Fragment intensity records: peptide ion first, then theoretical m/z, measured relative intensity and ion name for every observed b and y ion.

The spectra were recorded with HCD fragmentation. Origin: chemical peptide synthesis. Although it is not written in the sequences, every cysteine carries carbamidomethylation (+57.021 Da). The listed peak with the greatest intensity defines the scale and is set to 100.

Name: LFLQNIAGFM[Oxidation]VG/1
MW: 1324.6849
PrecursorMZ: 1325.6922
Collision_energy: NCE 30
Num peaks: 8
261.160 69 b2
322.143 44 y3
374.244 23 b3
502.302 39 b4
597.270 30 y6
616.345 100 b5
729.429 50 b6
800.466 21 b7

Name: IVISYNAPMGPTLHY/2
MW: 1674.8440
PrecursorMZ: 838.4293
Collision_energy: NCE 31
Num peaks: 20
182.081 1 y1
213.160 99 b2
319.140 24 y2
326.244 13 b3
413.276 10 b4
432.224 5 y3
458.223 5 y8^2+
493.742 1 y9^2+
576.339 1 b5
630.325 19 y5
687.346 32 y6
690.382 3 b6
761.419 7 b7
818.387 8 y7
915.439 100 y8
986.476 25 y9
1100.519 26 y10
1263.583 14 y11
1350.615 30 y12
1463.699 13 y13

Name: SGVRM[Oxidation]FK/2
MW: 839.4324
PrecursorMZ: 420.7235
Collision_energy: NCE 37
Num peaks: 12
145.061 39 b2
147.113 92 y1
200.619 15 b4^2+
244.129 5 b3
294.181 23 y2
377.207 20 y6^2+
400.230 100 b4
441.217 5 y3
547.266 19 b5
597.318 5 y4
694.334 5 b6
753.408 5 y6

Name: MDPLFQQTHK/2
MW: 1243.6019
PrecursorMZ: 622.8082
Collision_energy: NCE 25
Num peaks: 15
147.113 2 y1
247.075 6 b2
284.172 1 y2
344.127 2 b3
385.219 1 y3
457.212 2 b4
499.775 100 y8^2+
513.278 2 y4
557.288 8 y9^2+
604.280 2 b5
641.337 5 y5
788.405 12 y6
901.489 3 y7
998.542 10 y8
1113.569 1 y9

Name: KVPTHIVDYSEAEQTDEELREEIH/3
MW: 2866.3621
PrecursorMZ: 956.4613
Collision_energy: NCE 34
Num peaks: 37
156.077 100 y1
228.171 5 b2
269.161 21 y2
338.711 1 b6^2+
398.203 2 y3
398.719 2 y6^2+
445.758 2 b8^2+
463.241 2 y7^2+
527.246 2 y4
527.762 5 y8^2+
563.330 4 b5
635.327 3 b11^2+
635.799 4 y10^2+
670.846 2 b12^2+
676.414 4 b6
683.347 6 y5
699.828 2 y11^2+
735.367 1 b13^2+
764.350 2 y12^2+
775.482 2 b7
796.431 7 y6
799.868 2 y13^2+
890.509 3 b8
907.906 3 y15^2+
925.474 7 y7
989.437 4 y16^2+
1046.951 3 y17^2+
1053.573 1 b9
1054.516 9 y8
1096.485 7 y18^2+
1153.027 3 y19^2+
1169.543 9 y9
1221.556 2 y20^2+
1269.647 2 b11
1270.591 11 y10
1340.684 1 b12
1398.650 4 y11

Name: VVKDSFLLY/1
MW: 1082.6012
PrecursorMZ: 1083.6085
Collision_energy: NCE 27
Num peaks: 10
199.144 2 b2
295.165 2 y2
327.239 3 b3
442.266 22 b4
529.298 13 b5
676.366 35 b6
789.451 76 b7
885.472 24 y7
902.535 100 b8
984.540 2 y8

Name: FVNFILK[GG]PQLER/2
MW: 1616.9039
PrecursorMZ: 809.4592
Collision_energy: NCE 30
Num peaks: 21
175.119 6 y1
247.144 14 b2
304.162 2 y2
361.187 39 b3
417.246 2 y3
442.751 1 y6^2+
499.293 3 y7^2+
508.255 23 b4
545.304 1 y4
555.835 5 y8^2+
621.340 11 b5
629.369 5 y9^2+
642.357 100 y5
686.391 6 y10^2+
734.424 3 b6
884.495 49 y6
976.561 7 b7
997.579 96 y7
1110.663 44 y8
1257.731 17 y9
1371.774 18 y10

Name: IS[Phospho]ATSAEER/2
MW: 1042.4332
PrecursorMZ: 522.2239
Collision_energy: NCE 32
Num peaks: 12
175.119 27 y1
281.090 19 b2
296.140 2 y5^2+
304.162 49 y2
346.664 10 y6^2+
352.127 2 b3
433.204 22 y3
504.241 43 y4
591.273 100 y5
692.321 82 y6
763.358 67 y7
930.356 25 y8